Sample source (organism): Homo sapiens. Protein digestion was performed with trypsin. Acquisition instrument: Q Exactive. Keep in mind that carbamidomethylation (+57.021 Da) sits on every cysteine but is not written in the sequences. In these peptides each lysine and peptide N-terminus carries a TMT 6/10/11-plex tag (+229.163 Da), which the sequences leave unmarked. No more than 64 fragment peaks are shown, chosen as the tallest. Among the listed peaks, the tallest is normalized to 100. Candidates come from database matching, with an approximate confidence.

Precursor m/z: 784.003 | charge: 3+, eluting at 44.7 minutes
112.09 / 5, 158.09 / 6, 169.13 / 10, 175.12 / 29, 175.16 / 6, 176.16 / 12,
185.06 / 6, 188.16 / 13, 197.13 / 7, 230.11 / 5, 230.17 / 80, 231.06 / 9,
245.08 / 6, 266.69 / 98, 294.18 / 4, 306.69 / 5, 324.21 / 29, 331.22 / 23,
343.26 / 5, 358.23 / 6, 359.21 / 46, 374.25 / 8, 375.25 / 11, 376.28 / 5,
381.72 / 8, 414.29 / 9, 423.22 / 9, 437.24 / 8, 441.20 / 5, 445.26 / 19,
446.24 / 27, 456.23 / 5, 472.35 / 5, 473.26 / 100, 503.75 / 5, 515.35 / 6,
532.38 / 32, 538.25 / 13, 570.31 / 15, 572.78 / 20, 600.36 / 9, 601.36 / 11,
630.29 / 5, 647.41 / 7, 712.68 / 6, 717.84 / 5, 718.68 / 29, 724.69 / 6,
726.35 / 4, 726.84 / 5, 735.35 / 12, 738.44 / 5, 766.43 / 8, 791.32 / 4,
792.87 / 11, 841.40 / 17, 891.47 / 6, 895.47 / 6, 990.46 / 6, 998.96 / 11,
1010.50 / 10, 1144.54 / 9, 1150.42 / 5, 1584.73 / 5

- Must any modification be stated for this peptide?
  Yes, this peptide has phosphorylation on S8 and phosphorylation on S9.

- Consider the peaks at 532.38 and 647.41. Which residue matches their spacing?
  Observed difference: 115.03. Matching residue: aspartate (D). Residue mass: 115.03.

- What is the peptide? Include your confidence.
  ENPPVEDS(+79.97)S(+79.97)DEDDKR - secure

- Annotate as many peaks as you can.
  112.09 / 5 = imm R-NH3, 158.09 / 6 = y1-NH3, 169.13 / 10 = PV-CO internal, 175.12 / 29 = y1, 175.16 / 6 = ?, 176.16 / 12 = ?,
185.06 / 6 = ?, 188.16 / 13 = ?, 197.13 / 7 = PV internal, 230.11 / 5 = ?, 230.17 / 80 = whole tag, 231.06 / 9 = DD internal,
245.08 / 6 = ED internal, 266.69 / 98 = y2(2+), 294.18 / 4 = PPV internal, 306.69 / 5 = ?, 324.21 / 29 = y3(2+), 331.22 / 23 = a1,
343.26 / 5 = ?, 358.23 / 6 = ?, 359.21 / 46 = b1, 374.25 / 8 = ?, 375.25 / 11 = ?, 376.28 / 5 = ?,
381.72 / 8 = y4(2+), 414.29 / 9 = ?, 423.22 / 9 = PPVE internal, 437.24 / 8 = y5-H2O(2+), 441.20 / 5 = PVED internal, 445.26 / 19 = a2,
446.24 / 27 = y5(2+), 456.23 / 5 = b2-NH3, 472.35 / 5 = ?, 473.26 / 100 = b2, 503.75 / 5 = y6(2+), 515.35 / 6 = y2-NH3,
532.38 / 32 = y2, 538.25 / 13 = PPVED internal, 570.31 / 15 = b3, 572.78 / 20 = ?, 600.36 / 9 = ?, 601.36 / 11 = ?,
630.29 / 5 = ?, 647.41 / 7 = y3, 712.68 / 6 = ?, 717.84 / 5 = ?, 718.68 / 29 = ?, 724.69 / 6 = ?,
726.35 / 4 = ?, 726.84 / 5 = ?, 735.35 / 12 = ?, 738.44 / 5 = a5, 766.43 / 8 = b5, 791.32 / 4 = ?,
792.87 / 11 = ?, 841.40 / 17 = ?, 891.47 / 6 = y5, 895.47 / 6 = b6, 990.46 / 6 = ?, 998.96 / 11 = ?,
1010.50 / 10 = b7, 1144.54 / 9 = ?, 1150.42 / 5 = ?, 1584.73 / 5 = ?

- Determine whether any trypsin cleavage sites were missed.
  1, located after K14.

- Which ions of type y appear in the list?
  y1, y2, y3, y4, y5 and y6.

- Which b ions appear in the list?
  b1, b2, b3, b5, b6 and b7.